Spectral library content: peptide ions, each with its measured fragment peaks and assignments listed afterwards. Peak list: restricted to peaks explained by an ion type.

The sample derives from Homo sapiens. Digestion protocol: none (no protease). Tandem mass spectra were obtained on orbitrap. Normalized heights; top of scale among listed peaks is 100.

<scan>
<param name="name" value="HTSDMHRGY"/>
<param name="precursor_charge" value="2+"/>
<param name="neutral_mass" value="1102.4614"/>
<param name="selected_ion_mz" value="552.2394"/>
<peak_mz>110.072 211.119 221.103 239.115 395.206 423.164 441.175 532.266 663.304 778.332 922.386 948.404 949.397 966.414 1103.474</peak_mz>
<abundance>100 7 4 22 1 3 2 4 24 7 5 3 3 38 19</abundance>
<assignment>"imm(H)" "a(2)" "b(2)-18" "b(2)" "y(3)" "b(4)-18" "b(4)" "y(4)" "y(5)" "y(6)" "b(8)" "y(8)-18" "y(8)-17" "y(8)" "prec"</assignment>
</scan>
Match probability: 99%

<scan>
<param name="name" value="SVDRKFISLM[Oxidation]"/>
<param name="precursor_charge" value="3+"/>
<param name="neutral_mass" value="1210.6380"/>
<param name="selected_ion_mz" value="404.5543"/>
<peak_mz>84.082 86.097 102.056 120.081 159.113 166.054 173.129 187.108 201.124 215.140 279.138 302.136 302.172 383.219 400.231 415.254 586.327 818.494 846.483 846.524 915.499 933.510 961.549 1060.613 1211.647</peak_mz>
<abundance>4 51 4 13 100 45 11 14 6 14 2 3 9 4 4 2 4 4 5 11 3 3 32 9 16</abundance>
<assignment>"imm(K-17)" "imm(L/I)" "y(1)-64" "imm(F)" "a(2)" "y(1)" "internal IS-28" "b(2)" "internal IS" "y(2)-64" "y(2)" "b(3)" "y(3)-64" "prec-64(3+)" "internal DRK" "y(4)-64" "b(5)" "a(7)" "b(7)" "y(7)-64" "b(8)-18" "b(8)" "y(8)-64" "y(9)-64" "prec"</assignment>
</scan>
Match probability: 99%

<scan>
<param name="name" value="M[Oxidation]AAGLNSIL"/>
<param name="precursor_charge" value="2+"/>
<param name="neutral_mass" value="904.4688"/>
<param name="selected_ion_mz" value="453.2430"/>
<peak_mz>86.097 87.056 132.102 219.080 290.116 347.136 432.226 460.221 574.265 643.288 644.275 661.295</peak_mz>
<abundance>100 3 12 2 2 3 3 7 5 7 2 6</abundance>
<assignment>"imm(L/I)" "imm(N)" "y(1)" "b(2)" "b(3)" "b(4)" "a(5)" "b(5)" "b(6)" "b(7)-18" "b(7)-17" "b(7)"</assignment>
</scan>
Match probability: 99%